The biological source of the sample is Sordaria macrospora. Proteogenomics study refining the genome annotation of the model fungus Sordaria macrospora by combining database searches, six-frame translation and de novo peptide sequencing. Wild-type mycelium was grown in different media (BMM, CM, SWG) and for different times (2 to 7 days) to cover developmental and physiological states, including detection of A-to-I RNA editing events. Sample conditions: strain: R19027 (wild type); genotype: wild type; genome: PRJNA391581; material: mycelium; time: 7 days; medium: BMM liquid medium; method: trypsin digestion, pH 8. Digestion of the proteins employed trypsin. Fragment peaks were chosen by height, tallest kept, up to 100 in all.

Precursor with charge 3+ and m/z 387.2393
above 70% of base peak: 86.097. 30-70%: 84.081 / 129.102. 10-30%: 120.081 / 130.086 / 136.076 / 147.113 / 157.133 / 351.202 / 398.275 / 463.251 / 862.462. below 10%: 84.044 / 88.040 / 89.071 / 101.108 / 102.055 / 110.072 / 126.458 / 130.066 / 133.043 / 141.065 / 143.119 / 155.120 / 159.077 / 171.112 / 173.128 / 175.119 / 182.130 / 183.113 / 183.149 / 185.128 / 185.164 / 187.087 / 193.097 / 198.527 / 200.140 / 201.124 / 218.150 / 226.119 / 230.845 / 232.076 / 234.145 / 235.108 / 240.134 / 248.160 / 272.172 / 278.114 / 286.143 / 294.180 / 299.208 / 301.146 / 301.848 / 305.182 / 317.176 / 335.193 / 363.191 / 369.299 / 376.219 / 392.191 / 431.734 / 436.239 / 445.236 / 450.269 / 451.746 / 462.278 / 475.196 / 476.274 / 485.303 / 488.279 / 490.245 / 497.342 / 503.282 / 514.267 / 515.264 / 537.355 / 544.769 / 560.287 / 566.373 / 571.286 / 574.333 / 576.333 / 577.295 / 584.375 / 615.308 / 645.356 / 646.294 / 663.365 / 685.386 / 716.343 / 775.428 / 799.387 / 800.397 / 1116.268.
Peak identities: [(147.11, "y1"), (248.16, "y2"), (305.18, "y3"), (376.22, "y4"), (463.25, "y5"), (576.33, "y6"), (663.37, "y7"), (200.14, "b2"), (299.21, "b3"), (398.28, "b4"), (497.34, "b5"), (584.38, "b6"), (129.10, "y1-H2O"), (130.09, "y1-NH3"), (445.24, "y5-H2O"), (645.36, "y7-H2O"), (182.13, "b2-H2O"), (183.11, "b2-NH3"), (566.37, "b6-H2O"), (101.11, "a1"), (84.08, "imm. K-NH3"), (86.10, "imm. L/I")]
Peptide candidates:
1) KAVVVSLSAGTK - 0.99
Elemental formula: C51H94N14O16; Monoisotopic mass: 1158.6972 Da; Mass error: -1.0 ppm; Share of listed intensity explained: 51%; Organism: Sordaria macrospora; Order taken from the database: K1-A2